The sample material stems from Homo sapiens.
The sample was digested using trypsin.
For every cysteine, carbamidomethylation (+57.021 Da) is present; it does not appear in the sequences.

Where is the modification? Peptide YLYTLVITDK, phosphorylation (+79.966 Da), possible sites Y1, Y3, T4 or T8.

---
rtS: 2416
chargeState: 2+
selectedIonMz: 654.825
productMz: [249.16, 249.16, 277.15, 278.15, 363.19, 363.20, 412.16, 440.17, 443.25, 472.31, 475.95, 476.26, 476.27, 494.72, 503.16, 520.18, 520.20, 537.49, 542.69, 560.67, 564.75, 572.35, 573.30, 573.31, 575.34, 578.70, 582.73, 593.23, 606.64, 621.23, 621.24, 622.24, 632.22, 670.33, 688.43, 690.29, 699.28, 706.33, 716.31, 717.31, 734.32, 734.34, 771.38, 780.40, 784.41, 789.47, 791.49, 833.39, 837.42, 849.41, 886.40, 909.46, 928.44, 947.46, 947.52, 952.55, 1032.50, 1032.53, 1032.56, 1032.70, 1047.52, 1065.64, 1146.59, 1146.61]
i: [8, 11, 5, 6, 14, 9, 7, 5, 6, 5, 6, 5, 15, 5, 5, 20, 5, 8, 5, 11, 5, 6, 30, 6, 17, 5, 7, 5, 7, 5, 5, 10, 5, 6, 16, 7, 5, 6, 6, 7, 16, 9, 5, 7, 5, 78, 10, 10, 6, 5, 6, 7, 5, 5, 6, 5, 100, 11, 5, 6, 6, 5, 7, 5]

b3 at 520.18 and y7 at 789.47 will fit Y3 but will not fit T4. b2 at 277.15, y9(2+) at 573.30 and y8 at 1032.50 can be explained by Y3 but not by Y1. ion(s): b3 at 520.18, y5 at 575.34 and y7 at 789.47 | fits: Y3 | does not fit: T8. The site is Y3, that is, YLY[Phospho]TLVITDK.

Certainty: 90%
Explained peaks: a2 at 249.16 | b2 at 277.15 | y3 at 363.19 | y4 at 476.27 | b3 at 520.18 | y9(2+) at 573.30 | y5 at 575.34 | b4 at 621.23 | y6 at 688.43 | b5-H2O at 716.31 | b5 at 734.32 | y7 at 789.47 | b6 at 833.39 | b7-H2O at 928.44 | y8 at 1032.50 | b8 at 1047.52